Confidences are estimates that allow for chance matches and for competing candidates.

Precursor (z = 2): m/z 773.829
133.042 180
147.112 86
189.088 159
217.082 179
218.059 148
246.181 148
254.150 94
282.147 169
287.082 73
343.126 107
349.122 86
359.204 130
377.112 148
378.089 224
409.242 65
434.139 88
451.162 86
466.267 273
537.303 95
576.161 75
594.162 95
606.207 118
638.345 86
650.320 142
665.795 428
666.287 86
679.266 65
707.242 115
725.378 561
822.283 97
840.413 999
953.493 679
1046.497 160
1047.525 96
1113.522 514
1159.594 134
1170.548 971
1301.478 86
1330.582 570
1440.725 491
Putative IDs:
1) SEC[Carbamidomethyl]GC[Carbamidomethyl]LDSTAGYVK | almost certain
Modifications: carbamidomethylation on C3 and carbamidomethylation on C5
Chemical formula: C62H99N17O25S2
Matched intensity: 79%
Cleavages seen: 12 of 13
Precursor neutral mass: 1545.643 Da
Order not shown by the fragments: S1-E2
Fragment assignments:
y8	840.413
y11	1170.548
y9	953.493
y12	1330.582
y7	725.378
y10	1113.522
y12++	665.795
y4	466.267
internal C[Carbamidomethyl]GC[Carbamidomethyl]	378.089
imm(C(cam))	133.042
b2	217.082
a2	189.088
b3	377.112
internal C[Carbamidomethyl]G	218.059
y2	246.181
b6	707.242
b7	822.283
b5	594.162
y5	537.303
b4	434.139
y6	638.345
y1	147.112
a3	349.122
b12	1301.478
b5-H2O	576.161
y3	409.242

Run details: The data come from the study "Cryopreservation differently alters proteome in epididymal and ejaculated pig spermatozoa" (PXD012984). This one is from Sus scrofa domesticus. The study compares the proteome of fresh and frozen-thawed boar spermatozoa taken from the cauda epididymis and from the ejaculate of the same boars, which differ in how well they survive freezing. Four sperm sources (fresh and frozen-thawed, epididymal and ejaculated) were quantified by SWATH with three technical replicates each. Recorded for this sample: material: spermatozoa. The protease here was trypsin. These spectra were measured on TripleTOF 5600.